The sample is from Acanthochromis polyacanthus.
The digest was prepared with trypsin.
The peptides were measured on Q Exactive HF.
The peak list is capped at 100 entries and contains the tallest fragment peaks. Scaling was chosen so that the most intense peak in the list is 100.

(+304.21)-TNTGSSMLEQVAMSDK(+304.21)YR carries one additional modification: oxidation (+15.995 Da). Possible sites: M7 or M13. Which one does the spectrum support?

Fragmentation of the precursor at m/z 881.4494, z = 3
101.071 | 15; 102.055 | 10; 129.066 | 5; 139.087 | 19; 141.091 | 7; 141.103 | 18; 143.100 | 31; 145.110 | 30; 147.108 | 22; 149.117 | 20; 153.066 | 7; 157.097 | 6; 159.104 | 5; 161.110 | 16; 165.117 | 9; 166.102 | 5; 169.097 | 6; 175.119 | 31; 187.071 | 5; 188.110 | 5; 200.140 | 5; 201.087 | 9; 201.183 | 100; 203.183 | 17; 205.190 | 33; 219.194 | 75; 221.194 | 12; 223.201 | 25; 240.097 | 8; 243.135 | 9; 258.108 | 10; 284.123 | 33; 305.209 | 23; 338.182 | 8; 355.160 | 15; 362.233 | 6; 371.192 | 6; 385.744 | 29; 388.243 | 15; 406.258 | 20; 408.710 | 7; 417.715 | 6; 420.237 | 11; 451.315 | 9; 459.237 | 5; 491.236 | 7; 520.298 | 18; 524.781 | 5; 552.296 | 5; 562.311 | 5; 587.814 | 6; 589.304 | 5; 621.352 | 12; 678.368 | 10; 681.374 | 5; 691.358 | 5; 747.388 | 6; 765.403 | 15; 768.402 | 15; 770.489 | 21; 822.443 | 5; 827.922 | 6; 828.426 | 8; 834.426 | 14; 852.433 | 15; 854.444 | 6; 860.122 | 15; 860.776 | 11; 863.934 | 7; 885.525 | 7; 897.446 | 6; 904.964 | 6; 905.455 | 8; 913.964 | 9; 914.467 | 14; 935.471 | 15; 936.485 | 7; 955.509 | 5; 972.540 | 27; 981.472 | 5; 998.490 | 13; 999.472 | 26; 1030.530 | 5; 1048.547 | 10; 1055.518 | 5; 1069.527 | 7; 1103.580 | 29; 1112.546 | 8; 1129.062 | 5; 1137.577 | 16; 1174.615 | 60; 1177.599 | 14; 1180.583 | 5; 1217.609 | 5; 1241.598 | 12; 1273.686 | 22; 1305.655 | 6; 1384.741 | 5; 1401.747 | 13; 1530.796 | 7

Putting the modification on M7 matches b7 at 999.472, y6 at 1103.580 and y7 at 1174.615; putting it on M13 does not. Localized to M7: (+304.21)-TNTGSSM(+15.99)LEQVAMSDK(+304.21)YR.

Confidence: 0.99
Annotated peaks:
101.071 Q immonium
102.055 E immonium
175.119 y1
338.182 y2
371.192 int(LEQ)
385.744 y3^2+
406.258 b1
520.298 b2
552.296 y6^2+
587.814 y7^2+
621.352 b3
678.368 b4
747.388 b5-H2O
765.403 b5
770.489 y3
822.443 y11^2+
834.426 b6-H2O
852.433 b6
860.122 precursor-CH4SO^3+
935.471 b7-CH4SO
955.509 y5-NH3
972.540 y5
981.472 b7-H2O
999.472 b7
1103.580 y6
1112.546 b8
1174.615 y7
1177.599 b9-CH4SO
1241.598 b9
1273.686 y8
1305.655 b10-CH4SO
1401.747 y9
1530.796 y10